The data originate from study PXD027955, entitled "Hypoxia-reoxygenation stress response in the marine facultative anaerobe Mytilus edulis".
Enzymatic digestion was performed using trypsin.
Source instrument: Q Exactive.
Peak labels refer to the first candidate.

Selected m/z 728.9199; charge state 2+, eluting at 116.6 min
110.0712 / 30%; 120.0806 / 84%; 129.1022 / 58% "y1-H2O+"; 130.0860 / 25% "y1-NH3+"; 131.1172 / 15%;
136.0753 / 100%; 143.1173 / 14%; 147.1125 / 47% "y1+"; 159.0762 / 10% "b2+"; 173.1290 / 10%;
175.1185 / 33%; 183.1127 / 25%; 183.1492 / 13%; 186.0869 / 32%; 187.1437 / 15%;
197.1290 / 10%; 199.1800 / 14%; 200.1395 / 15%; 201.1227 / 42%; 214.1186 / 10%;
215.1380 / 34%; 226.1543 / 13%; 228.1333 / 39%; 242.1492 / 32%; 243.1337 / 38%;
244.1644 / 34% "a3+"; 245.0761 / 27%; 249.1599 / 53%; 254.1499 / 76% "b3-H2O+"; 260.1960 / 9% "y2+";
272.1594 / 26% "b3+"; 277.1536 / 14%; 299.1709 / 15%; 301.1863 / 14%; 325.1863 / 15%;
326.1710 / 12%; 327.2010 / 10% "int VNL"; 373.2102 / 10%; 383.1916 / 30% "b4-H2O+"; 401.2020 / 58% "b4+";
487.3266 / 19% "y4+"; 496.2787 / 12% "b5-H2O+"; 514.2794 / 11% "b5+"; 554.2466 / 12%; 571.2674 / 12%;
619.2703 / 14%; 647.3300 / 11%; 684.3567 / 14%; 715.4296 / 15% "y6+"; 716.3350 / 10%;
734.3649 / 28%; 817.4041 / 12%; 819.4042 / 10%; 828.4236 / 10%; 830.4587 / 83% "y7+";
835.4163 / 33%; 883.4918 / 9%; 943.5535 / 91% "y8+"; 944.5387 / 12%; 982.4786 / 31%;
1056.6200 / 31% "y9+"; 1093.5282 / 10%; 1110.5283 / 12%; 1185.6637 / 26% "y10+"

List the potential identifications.
GTIEILN[+0.9840]EVNLIK
Estimated confidence: firm, 99%
Not ruled out: none

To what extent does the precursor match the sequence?
The error is +4.7 ppm, given a calculated m/z of 728.9165.

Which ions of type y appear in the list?
y1, y2, y4, y6, y7, y8, y9 and y10.

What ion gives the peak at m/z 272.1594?
Ion b3+ is the peak at m/z 272.1594: the first 3 residues (GTI), charge 1+.

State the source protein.
60S acidic ribosomal protein P0 (MEDL_26391, A0A8S3RZZ6), residues 150 to 162.